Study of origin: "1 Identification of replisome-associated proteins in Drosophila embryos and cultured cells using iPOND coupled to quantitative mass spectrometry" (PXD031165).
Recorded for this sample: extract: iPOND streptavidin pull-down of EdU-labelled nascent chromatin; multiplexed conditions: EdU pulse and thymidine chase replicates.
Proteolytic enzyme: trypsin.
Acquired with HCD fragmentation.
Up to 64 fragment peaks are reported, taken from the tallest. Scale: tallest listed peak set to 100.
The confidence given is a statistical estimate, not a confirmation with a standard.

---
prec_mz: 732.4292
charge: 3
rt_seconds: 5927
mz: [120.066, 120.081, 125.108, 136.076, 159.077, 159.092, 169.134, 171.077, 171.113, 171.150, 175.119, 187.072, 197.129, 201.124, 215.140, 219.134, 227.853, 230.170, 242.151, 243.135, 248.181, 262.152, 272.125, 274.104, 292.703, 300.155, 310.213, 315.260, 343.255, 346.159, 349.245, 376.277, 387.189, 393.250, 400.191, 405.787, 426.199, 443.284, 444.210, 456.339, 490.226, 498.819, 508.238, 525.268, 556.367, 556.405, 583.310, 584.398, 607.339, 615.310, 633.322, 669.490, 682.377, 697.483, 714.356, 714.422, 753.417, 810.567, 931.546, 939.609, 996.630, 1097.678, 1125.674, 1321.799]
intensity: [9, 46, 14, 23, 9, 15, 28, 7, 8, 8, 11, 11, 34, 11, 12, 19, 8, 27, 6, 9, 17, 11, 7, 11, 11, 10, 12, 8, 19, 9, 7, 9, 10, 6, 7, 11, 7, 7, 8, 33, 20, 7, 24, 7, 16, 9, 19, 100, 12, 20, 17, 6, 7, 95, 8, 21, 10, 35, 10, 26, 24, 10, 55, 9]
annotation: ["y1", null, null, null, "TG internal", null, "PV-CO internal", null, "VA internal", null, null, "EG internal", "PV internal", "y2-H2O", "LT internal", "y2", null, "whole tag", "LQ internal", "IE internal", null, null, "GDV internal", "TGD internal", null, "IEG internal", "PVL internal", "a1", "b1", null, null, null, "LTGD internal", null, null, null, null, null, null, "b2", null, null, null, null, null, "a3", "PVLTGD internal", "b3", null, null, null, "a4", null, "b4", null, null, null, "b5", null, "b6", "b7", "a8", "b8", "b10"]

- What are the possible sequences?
  [TMT6plex]-LLQIIEGEPVLTGDVAVVT
How sure: 99%
Close rivals: none